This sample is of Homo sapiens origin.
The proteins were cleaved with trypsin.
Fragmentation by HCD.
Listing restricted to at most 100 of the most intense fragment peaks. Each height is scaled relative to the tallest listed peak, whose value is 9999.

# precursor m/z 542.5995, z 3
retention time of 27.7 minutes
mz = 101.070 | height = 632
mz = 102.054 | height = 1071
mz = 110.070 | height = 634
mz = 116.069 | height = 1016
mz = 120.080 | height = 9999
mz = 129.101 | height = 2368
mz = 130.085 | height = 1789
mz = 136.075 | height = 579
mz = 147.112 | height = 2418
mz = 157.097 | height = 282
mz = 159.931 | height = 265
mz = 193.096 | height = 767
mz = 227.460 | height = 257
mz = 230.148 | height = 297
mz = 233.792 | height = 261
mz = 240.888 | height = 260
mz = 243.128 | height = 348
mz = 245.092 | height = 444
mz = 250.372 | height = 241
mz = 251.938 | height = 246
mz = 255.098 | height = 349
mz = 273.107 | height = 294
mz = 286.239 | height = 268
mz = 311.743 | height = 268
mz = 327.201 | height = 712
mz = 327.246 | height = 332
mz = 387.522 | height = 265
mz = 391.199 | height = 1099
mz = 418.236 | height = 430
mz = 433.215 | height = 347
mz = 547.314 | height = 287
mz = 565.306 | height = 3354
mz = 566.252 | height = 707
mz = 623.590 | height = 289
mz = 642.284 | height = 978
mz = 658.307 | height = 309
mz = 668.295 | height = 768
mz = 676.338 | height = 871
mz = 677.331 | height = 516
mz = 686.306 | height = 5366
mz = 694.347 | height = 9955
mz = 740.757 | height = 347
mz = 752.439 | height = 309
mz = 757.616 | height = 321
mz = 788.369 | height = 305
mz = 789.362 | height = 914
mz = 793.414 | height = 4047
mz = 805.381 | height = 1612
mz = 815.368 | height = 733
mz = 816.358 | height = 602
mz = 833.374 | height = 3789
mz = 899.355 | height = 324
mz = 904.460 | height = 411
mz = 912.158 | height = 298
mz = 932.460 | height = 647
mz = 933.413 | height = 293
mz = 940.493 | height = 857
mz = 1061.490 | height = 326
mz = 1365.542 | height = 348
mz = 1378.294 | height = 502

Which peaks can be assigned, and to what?
ion	m/z
y1	147.112
y3	418.236
y4	565.306
y5	694.347
y6	793.414
b2	273.107
b5	686.306
b6	833.374
b8	1061.490
y1-H2O	129.101
y1-NH3	130.085
y5-H2O	676.338
b2-H2O	255.098
b5-H2O	668.295
b6-H2O	815.368
a1	116.069
a5	658.307
a6	805.381
internal EFR	433.215
Q immonium	101.070
E immonium	102.054
F immonium	120.080

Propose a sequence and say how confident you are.
[+42.0106]-TEREQFVEFRDK
Assignment confidence: 99%

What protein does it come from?
Calumenin (CALU, O43852), residues 232 to 243.

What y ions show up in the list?
y1, y3, y4, y5 and y6.

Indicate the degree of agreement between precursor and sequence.
The calculated value is m/z 542.6021, and the resulting error is -4.8 ppm.

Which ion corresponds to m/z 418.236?
The signal at m/z 418.236 corresponds to y3, namely the last 3 residues (RDK), charge 1+.